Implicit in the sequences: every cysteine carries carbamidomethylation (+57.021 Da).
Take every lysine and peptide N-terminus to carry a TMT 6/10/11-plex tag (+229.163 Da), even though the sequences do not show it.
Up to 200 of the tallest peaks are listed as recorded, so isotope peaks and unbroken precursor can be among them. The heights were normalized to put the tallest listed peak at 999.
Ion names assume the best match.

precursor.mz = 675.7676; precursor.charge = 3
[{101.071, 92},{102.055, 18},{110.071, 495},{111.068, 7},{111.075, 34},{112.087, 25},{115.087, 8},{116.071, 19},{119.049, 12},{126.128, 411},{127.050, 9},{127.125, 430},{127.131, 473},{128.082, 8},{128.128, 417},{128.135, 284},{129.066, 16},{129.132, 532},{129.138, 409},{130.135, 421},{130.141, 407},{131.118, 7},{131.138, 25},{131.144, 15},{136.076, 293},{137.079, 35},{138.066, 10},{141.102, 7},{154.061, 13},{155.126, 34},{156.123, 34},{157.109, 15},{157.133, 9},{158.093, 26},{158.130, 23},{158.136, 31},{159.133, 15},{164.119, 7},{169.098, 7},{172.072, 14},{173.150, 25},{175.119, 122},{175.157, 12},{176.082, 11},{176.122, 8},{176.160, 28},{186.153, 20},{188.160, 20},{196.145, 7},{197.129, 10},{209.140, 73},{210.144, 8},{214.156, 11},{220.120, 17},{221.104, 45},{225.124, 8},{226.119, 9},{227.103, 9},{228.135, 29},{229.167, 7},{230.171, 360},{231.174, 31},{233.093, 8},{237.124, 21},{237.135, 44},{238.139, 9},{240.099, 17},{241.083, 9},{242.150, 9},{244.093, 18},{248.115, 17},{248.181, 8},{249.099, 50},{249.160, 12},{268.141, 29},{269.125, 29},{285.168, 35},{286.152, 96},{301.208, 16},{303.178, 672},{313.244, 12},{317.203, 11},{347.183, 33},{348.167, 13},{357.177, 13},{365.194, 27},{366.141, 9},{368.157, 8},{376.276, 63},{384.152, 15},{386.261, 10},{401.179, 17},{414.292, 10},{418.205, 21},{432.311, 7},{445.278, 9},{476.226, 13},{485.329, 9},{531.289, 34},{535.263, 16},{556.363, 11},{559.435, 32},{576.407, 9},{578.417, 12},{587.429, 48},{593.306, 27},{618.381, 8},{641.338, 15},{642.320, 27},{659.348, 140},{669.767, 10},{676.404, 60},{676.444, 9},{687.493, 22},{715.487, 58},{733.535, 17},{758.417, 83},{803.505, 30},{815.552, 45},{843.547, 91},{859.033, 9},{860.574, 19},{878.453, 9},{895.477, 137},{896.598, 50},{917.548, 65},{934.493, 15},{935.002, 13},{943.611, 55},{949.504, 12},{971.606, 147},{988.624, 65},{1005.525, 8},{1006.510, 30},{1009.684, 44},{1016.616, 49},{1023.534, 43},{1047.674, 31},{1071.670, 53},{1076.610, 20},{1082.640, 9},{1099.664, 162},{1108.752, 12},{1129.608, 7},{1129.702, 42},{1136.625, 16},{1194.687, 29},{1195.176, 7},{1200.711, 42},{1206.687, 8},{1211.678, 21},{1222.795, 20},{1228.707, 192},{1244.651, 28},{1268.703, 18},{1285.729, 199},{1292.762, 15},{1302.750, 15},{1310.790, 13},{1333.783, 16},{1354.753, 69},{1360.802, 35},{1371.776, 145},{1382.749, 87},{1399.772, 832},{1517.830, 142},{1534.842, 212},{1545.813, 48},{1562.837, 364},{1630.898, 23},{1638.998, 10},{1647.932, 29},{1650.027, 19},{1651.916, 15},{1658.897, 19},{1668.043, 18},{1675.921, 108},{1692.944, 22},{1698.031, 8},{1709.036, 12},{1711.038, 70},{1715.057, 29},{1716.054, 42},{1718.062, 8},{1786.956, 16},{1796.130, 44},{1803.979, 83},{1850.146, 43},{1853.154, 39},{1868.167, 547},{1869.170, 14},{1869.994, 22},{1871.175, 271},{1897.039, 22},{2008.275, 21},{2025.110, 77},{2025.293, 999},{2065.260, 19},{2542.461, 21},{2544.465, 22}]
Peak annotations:
| m/z | ion |
|---|---|
| 376.276 | y1 |
| 733.535 | y2 |
| 896.598 | y3 |
| 1009.684 | y4 |
| 1108.752 | y5 |
| 1222.795 | y6 |
| 317.203 | b1 |
| 803.505 | b3 |
| 917.548 | b4 |
| 1016.616 | b5 |
| 1129.702 | b6 |
| 1292.762 | b7 |
| 1650.027 | b8 |
| 988.624 | a5 |
| 669.767 | prec-H2O+++ |
| 2025.293 | prec |
| 102.055 | immonium E |
| 136.076 | immonium Y |
| 230.171 | whole tag |
| 126.128 | reporter ion |
| 127.125 | reporter ion |
| 127.131 | reporter ion |
| 128.128 | reporter ion |
| 128.135 | reporter ion |
| 129.132 | reporter ion |
| 129.138 | reporter ion |
| 130.135 | reporter ion |
| 130.141 | reporter ion |
| 131.138 | reporter ion |
| 131.144 | reporter ion |
| 137.079 | immonium Y iso1 |
| 231.174 | whole tag iso1 |
Sequence: SKENVLYKK
P(correct): 0.90
Alternative assignments: none in contention
Modified residues: only the fixed ones | Elemental formula: C82[13C]16H165N17[15N]4O23 | Precursor mass error: +0.2 ppm | Explained intensity: 42% | Bond coverage: 7 of 8 | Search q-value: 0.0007 | From protein: 26S proteasome regulatory subunit 4 (PSMC1, P62191) | Location: 422-430 | Neutral mass: 2024.281 Da

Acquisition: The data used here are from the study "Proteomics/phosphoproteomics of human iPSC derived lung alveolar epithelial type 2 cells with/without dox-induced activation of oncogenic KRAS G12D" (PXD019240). The sample comes from Homo sapiens. Recorded for this sample: strain: iPSC line with NKX2-1 GFP and SFTPC tdTomato reporters; material: iPSC-derived alveolar epithelial type 2 cells; genotype: doxycycline-inducible KRAS G12D in AAVS1; extract: whole proteome; tmt mix: doxycycline vs vehicle. Enzyme used for proteolysis: trypsin. Instrument | Q Exactive HF-X. Charge deconvolution was applied to those fragments whose charge was readable.